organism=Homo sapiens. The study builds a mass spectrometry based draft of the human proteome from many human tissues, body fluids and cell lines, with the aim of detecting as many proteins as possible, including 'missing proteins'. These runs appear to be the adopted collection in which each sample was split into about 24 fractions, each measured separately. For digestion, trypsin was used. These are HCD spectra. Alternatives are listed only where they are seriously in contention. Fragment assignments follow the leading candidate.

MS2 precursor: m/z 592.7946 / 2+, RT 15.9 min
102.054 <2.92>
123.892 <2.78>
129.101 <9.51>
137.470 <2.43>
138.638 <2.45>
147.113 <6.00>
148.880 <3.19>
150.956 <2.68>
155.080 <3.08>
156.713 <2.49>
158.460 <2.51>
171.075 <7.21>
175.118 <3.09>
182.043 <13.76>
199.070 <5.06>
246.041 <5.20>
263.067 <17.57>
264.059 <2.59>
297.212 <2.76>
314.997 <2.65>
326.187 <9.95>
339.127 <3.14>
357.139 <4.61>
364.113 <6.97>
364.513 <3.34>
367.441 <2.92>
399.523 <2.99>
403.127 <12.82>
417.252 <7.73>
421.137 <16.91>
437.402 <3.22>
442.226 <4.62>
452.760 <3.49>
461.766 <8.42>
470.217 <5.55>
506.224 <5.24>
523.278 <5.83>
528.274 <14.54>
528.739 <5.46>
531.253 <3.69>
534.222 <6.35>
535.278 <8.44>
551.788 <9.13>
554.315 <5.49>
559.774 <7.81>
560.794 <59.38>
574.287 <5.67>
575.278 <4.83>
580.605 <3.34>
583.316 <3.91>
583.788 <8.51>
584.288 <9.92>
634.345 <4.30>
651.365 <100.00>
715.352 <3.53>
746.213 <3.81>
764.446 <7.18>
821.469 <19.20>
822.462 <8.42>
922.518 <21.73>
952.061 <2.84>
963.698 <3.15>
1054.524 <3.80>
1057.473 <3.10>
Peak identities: 147.11: y1 +K, 417.25: y3 +NR, 554.32: y4 +H, 651.37: y5 +P, 326.19: y5^2, 764.45: y6 +L, 821.47: y7 +G, 922.52: y8 +T, 461.77: y8^2, 535.28: y9^2 +M[+15.9949], 263.07: b2 +DM[+15.9949], 364.11: b3 +T, 421.14: b4 +G, 534.22: b5 +L, 129.10: y1-18, 634.35: y5-17, 452.76: y8-18^2, 199.07: b2-64, 357.14: b4-64, 403.13: b4-18, 506.22: a5, 560.79: precursor-64^2, 583.79: precursor-18^2, 584.29: precursor-17^2
Potential peptides:
1. DM[+15.9949]TGLPHNRK (secure, 99%)
Modified residues: oxidation on M2
Formula: C48H81N17O16S
Monoisotopic mass: 1183.5768 Da
Bond coverage: 8 of 9
Protein match: Arf-GAP domain and FG repeat-containing protein 1 (AGFG1, P52594)
Organism: Homo sapiens